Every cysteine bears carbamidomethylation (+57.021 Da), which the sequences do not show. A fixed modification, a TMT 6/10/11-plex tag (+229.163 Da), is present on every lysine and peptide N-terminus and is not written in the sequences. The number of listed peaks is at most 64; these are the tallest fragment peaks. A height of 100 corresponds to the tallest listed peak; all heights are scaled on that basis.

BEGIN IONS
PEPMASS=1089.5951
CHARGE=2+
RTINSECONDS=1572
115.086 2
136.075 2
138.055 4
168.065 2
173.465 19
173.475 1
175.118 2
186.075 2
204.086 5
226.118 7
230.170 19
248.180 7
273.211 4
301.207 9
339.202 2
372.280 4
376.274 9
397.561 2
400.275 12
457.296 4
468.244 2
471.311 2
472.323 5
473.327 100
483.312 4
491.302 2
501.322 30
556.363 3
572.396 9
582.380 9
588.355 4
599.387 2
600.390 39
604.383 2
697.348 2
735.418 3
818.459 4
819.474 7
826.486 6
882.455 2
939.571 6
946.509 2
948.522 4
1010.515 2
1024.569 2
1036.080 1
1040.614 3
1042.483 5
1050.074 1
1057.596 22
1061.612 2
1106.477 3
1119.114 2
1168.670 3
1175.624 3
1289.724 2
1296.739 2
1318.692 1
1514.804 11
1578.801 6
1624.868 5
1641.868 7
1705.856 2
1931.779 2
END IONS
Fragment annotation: 376.27: y1 +K, 473.33: y2 +P, 588.36: y3 +D, 735.42: y4 +F, 882.46: y5 +M(+15.99), 1010.52: y6 +Q, 1578.80: y11, 301.21: b1 +A, 400.28: b2 +V, 501.32: b3 +T, 600.39: b4 +V, 826.49: b6 +PE, 939.57: b7 +L, 1040.61: b8 +T, 1168.67: b9 +Q, 1296.74: b10 +Q, 1705.86: b13 +M(+15.99)FD, 818.46: y5-CH4SO, 1175.62: y8-CH4SO, 1514.80: y11-CH4SO, 483.31: b3-H2O, 582.38: b4-H2O, 1641.87: b13-CH4SO, 273.21: a1, 372.28: a2, 572.40: a4, 1057.60: prec-CH4SO(2+), 697.35: int(PELTQQ), 230.17: cleaved tag
First choice: AVTVPELTQQM(+15.99)FDPK
Match probability: 99%
Mods: oxidation on M11; Molecular formula: C92[13C]8H162N20[15N]2O29S; Monoisotopic mass: 2177.1808 Da; Mass error: -2.4 ppm; Share of listed intensity explained: 74%; Bonds covered: 13 of 14; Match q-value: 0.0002; Protein: Tubulin beta chain (CTHT_0041050, G0SA54); Location: 283-297; Measured neutral mass: 2177.176 Da; Residues whose order the peaks leave open: P5-E6

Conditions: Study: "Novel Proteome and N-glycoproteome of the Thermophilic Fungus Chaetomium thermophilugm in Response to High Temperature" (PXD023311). The sample was taken from Thermochaetoides thermophila. Sample details: strain: CGMCC 3.17990; material: mycelium; medium: CCM medium; time: 3 days growth; temperature: 30, 50 and 55 °C mixed in one TMT set; fraction: 9. Digestion of the proteins employed trypsin. Acquisition details: instrument Q Exactive Plus, fragmentation HCD.